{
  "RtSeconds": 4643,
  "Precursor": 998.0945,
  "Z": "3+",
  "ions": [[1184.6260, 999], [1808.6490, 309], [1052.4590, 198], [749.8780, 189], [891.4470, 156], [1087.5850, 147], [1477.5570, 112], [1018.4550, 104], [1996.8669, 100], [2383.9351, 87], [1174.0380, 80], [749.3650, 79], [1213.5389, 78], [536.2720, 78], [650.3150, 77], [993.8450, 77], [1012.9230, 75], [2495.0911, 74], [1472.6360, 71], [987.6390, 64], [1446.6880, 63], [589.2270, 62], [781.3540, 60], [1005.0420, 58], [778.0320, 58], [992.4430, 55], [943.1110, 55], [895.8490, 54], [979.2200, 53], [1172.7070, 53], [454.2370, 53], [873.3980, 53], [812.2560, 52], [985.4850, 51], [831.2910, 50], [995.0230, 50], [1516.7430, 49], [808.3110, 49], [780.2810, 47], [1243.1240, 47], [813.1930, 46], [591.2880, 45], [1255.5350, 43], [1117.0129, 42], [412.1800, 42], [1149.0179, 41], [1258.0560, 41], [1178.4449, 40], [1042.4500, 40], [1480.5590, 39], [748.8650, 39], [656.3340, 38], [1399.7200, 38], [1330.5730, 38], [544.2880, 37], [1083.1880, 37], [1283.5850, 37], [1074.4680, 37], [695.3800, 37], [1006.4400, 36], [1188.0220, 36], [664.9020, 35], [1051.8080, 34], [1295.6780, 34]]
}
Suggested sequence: KPEDWDEEM(ox)DGEW(ox)EPPVIQNPEYK
Estimated confidence: very low
Not ruled out: KPEDW(ox)DEEMDGEW(ox)EPPVIQNPEYK (very low)
The peaks do not settle the modification site.
Observed mass: 2991.262 Da
Peak annotations under the best match:
- 1184.6260: y10
- 1808.6490: b14
- 749.8780: y12-NH3^2
- 891.4470: y7
- 1087.5850: y9
- 1477.5570: b12
- 749.3650: y12-H2O^2
- 536.2720: y4
- 650.3150: y5
- 992.4430: precursor-NH3^3
- 831.2910: b13-H2O^2
- 544.2880: y9^2
- 1295.6780: y11-H2O

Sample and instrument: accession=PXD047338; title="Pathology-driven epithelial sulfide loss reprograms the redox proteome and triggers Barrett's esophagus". Sample source (organism): Homo sapiens. Sample details: material: esophageal biopsy. The protease used was trypsin. MS instrument: timsTOF Pro 2.